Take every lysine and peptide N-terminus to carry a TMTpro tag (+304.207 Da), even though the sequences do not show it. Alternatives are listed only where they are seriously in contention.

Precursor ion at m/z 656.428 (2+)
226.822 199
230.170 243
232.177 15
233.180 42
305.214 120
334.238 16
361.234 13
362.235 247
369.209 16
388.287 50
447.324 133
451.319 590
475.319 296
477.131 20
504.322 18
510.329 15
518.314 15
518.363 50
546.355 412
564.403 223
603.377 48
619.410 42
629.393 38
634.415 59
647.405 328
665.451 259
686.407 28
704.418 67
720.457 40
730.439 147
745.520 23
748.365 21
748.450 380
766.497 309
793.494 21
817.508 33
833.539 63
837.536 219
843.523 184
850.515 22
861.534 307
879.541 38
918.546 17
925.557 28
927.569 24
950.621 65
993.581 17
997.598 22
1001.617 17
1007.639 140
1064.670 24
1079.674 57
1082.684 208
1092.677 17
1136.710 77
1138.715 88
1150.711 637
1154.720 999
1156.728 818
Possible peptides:
- GLATTIK 0.99
Mods: only the fixed ones | Theoretical neutral mass: 1310.8419 Da | Share of listed intensity explained: 52% | Backbone bonds with an ion: 6 of 6 | Protein match: DNA-directed RNA polymerase subunit beta' (rpoC, Q6MJ10) | Organism: Bdellovibrio bacteriovorus
Explained peaks: tag ion 305.214 | a1 334.238 | b1 362.235 | a2 447.324 | y1 451.319 | b2 475.319 | a3 518.363 | b3 546.355 | y2 564.403 | a4 619.410 | b4-H2O 629.393 | b4 647.405 | y3 665.451 | a5 720.457 | b5-H2O 730.439 | b5 748.450 | y4 766.497 | a6 833.539 | y5 837.536 | b6-H2O 843.523 | b6 861.534 | y6 950.621

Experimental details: Sample species: Bdellovibrio bacteriovorus HD100. Sample conditions: strain: HD100 and K-12 MG1655; material: cell pellet; genotype: wild type; medium: Ca/HEPES buffer. The proteins underwent trypsin digestion. The instrument used was Orbitrap Fusion Lumos.